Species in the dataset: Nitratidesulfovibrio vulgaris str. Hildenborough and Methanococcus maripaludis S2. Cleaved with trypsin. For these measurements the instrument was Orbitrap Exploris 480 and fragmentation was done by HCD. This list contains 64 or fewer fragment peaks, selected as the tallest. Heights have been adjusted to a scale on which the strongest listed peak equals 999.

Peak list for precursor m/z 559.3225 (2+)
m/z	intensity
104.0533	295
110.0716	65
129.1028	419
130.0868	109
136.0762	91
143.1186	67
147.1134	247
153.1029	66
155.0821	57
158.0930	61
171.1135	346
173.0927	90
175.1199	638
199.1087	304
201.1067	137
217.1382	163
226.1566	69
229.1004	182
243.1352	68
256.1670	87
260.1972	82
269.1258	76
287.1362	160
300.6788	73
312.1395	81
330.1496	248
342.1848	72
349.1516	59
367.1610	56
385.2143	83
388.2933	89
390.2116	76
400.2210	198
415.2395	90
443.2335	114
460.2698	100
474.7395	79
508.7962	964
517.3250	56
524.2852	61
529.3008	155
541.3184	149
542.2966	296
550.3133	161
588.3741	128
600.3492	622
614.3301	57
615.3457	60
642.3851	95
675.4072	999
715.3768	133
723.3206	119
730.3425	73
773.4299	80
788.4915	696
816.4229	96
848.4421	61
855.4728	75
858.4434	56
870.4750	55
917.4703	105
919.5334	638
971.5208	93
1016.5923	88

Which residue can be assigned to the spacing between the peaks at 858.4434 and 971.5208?
They sit 113.0774 apart, and that matches leucine or isoleucine (L/I) (residue mass 113.0841).

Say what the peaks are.
147.1134  y(1) +K
260.1972  y(2) +I
388.2933  y(3) +K
588.3741  y(5) +AE
675.4072  y(6) +S
788.4915  y(7) +I
919.5334  y(8) +M
460.2698  y(8)(2+)
1016.5923  y(9) +P
508.7962  y(9)(2+)
199.1087  b(2) +TP
330.1496  b(3) +M
443.2335  b(4) +I
730.3425  b(7) +SAE
858.4434  b(8) +K
971.5208  b(9) +I
129.1028  y(1)-H2O
130.0868  y(1)-NH3
312.1395  b(3)-H2O
171.1135  a(2)
415.2395  a(4)
550.3133  p-H2O(2+)
201.1067  internal-PM-CO
229.1004  internal-PM
342.1848  internal-PMI
104.0533  immonium M

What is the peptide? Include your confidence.
TPMISAEKIK, 0.99
Probably mixed in: EATTDPLTGGR, charge 2, m/z 559.28; its peaks: y(1) 175.1199, y(4) 390.2116, y(6) 600.3492, y(7) 715.3768, y(8) 816.4229, y(9) 917.4703